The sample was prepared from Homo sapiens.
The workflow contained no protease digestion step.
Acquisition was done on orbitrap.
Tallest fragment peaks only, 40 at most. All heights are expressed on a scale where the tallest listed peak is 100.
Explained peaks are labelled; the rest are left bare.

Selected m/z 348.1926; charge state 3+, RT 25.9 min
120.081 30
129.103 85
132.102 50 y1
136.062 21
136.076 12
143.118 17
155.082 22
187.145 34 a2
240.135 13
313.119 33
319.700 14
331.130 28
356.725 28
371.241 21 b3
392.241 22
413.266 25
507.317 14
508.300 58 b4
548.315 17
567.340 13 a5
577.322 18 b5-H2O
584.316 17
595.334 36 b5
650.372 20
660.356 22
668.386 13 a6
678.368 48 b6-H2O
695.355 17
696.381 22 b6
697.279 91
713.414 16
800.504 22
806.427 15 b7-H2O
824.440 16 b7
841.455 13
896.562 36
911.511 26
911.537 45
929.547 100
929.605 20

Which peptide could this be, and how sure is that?
TIRHSTQSL, probability 0.99